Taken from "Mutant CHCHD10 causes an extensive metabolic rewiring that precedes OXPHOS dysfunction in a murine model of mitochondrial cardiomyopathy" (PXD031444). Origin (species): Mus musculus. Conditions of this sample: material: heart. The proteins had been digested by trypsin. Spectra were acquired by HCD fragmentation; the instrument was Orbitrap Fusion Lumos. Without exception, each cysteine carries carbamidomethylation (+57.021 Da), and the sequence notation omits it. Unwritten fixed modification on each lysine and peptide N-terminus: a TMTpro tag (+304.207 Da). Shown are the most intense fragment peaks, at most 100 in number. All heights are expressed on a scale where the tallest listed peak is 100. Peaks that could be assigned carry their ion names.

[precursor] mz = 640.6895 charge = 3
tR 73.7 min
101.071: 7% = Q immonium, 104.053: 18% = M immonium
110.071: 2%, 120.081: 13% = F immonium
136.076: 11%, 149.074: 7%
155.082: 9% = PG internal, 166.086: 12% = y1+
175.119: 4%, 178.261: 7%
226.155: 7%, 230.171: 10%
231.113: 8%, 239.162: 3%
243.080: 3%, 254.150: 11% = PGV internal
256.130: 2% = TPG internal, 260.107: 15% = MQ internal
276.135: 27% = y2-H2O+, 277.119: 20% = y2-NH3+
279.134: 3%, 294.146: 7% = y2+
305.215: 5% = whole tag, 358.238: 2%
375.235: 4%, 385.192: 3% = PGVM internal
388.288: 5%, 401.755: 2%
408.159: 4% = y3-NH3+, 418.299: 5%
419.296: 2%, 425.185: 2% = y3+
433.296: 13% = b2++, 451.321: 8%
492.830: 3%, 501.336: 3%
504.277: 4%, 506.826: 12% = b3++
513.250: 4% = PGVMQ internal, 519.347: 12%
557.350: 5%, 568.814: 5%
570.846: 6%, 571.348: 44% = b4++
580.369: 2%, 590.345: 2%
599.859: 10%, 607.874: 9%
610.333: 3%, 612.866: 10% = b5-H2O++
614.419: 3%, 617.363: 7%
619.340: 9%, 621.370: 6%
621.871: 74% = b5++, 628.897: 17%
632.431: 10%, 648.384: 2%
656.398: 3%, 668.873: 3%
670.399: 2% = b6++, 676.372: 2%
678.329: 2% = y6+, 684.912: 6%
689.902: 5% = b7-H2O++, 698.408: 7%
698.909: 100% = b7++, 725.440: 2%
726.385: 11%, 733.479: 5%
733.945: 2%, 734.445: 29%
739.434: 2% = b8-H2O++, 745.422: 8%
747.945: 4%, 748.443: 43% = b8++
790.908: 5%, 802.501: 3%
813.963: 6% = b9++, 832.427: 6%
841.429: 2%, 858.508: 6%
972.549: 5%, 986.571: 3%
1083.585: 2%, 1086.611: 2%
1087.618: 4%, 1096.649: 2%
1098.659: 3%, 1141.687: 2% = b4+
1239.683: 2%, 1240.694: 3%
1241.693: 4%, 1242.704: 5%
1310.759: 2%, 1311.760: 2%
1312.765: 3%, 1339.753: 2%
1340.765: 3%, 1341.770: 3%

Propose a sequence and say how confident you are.
QKFETPGVMQF (confident)

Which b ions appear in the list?
b2, b3, b4, b5, b6, b7, b8 and b9.